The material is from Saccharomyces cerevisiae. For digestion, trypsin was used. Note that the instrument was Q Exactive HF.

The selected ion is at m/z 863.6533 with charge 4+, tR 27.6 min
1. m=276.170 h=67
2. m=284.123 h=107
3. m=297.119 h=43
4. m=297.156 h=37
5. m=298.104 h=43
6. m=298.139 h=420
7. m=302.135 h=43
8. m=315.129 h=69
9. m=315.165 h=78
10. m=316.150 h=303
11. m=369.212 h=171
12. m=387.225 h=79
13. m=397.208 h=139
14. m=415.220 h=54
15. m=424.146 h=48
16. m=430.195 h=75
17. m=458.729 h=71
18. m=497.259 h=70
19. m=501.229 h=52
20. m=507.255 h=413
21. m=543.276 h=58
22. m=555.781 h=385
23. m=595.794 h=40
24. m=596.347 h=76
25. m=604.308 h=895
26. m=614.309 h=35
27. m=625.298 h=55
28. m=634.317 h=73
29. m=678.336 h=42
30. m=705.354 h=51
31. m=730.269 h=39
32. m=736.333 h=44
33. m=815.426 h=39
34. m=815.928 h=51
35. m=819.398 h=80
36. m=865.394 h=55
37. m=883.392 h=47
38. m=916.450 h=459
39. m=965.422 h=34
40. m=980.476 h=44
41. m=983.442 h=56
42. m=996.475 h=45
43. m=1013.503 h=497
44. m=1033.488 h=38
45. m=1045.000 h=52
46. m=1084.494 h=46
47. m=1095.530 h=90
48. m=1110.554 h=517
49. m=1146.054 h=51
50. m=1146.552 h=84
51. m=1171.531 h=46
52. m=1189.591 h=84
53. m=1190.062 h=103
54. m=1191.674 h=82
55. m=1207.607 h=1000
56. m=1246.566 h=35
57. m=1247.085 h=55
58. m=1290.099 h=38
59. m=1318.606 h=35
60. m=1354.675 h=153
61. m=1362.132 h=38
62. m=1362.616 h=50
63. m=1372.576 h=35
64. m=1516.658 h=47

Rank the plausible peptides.
* IDSVQADSGSNSTTEQSDFKFPPPPNAHQGHR	almost certain

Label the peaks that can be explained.
276.170 int. FK, 284.123 int. DSV-H2O, 297.156 int. SVQ-H2O, 298.139 b(3)-H2O, 302.135 int. DSV, 315.129 int. QAD, 315.165 int. SVQ, 316.150 b(3), 387.225 a(4), 397.208 b(4)-H2O, 415.220 b(4), 430.195 int. DSVQ, 458.729 y(8)(2+), 497.259 y(4), 507.255 y(9)(2+), 543.276 b(5), 555.781 y(10)(2+), 595.794 y(11)-NH3(2+), 604.308 y(11)(2+), 614.309 b(6), 634.317 y(5), 705.354 y(6), 815.426 y(14)(2+), 815.928 y(14)(2+) 13C, 819.398 y(7), 916.450 y(8), 980.476 y(17)(2+), 996.475 y(9)-NH3, 1013.503 y(9), 1045.000 y(18)(2+), 1095.530 y(19)(2+), 1110.554 y(10), 1146.054 y(20)(2+), 1146.552 y(20)(2+) 13C, 1171.531 b(22)(2+), 1207.607 y(11), 1290.099 y(23)(2+), 1318.606 y(24)(2+), 1354.675 y(12), 1362.132 y(25)(2+)

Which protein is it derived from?
Protein SSD1 (SSD1, P24276), residues 193 to 224.

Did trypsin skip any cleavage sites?
1, located after K20.

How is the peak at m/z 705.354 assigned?
That peak, m/z 705.354, is y(6): the last 6 residues (AHQGHR), charge 1+.